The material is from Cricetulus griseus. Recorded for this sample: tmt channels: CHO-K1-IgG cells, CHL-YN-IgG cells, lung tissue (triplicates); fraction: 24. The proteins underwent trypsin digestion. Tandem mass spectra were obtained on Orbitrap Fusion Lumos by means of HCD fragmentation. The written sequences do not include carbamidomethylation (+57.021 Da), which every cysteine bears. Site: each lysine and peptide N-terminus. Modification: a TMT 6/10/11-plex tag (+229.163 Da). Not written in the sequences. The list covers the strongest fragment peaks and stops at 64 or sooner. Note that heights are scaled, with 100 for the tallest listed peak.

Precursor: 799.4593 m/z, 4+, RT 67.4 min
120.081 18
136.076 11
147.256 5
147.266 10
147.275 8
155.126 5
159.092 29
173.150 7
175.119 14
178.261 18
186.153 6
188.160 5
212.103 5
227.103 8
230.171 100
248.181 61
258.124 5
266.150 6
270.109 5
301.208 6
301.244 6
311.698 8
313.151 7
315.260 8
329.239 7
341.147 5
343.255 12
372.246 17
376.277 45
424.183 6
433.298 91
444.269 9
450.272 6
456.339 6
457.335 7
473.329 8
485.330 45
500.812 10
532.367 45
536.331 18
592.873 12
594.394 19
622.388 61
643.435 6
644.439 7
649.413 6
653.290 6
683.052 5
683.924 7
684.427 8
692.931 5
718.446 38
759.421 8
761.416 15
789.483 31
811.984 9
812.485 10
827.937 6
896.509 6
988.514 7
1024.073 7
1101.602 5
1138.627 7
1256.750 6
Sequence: AALHPPALAILSHTPDGATQTIAWVGK
ID confidence: firm
Other contenders: none
PTMs: only the fixed ones; Monoisotopic mass: 3193.8017 Da; Error: +2.0 ppm; Intensity explained: 67%; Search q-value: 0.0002; Observed mass: 3193.808 Da; Order taken from the database: P5-A7, H13-T14, P15-I22
Peak identities:
120.081 18 ?
136.076 11 ?
147.256 5 ?
147.266 10 ?
147.275 8 ?
155.126 5 ?
159.092 29 immonium W
173.150 7 ?
175.119 14 ?
178.261 18 ?
186.153 6 ?
188.160 5 ?
212.103 5 ?
227.103 8 ?
230.171 100 whole tag
248.181 61 ?
258.124 5 int AW
266.150 6 int PPA
270.109 5 int PDG
301.208 6 b1
301.244 6 ?
311.698 8 b4(2+)
313.151 7 ?
315.260 8 ?
329.239 7 ?
341.147 5 int PDGA
343.255 12 ?
372.246 17 b2
376.277 45 y1
424.183 6 ?
433.298 91 y2
444.269 9 b7(2+)
450.272 6 int PPALA
456.339 6 ?
457.335 7 a3
473.329 8 ?
485.330 45 b3
500.812 10 b8(2+)
532.367 45 y3
536.331 18 b9(2+)
592.873 12 b10(2+)
594.394 19 a4
622.388 61 b4
643.435 6 ?
644.439 7 ?
649.413 6 b11(2+)
653.290 6 ?
683.052 5 ?
683.924 7 b12-H2O(2+)
684.427 8 b12-H2O(2+) iso1
692.931 5 b12(2+)
718.446 38 y4
759.421 8 ?
761.416 15 ?
789.483 31 y5
811.984 9 b14(2+)
812.485 10 b14(2+) iso1
827.937 6 ?
896.509 6 ?
988.514 7 ?
1024.073 7 ?
1101.602 5 ?
1138.627 7 b21-NH3(2+)
1256.750 6 ?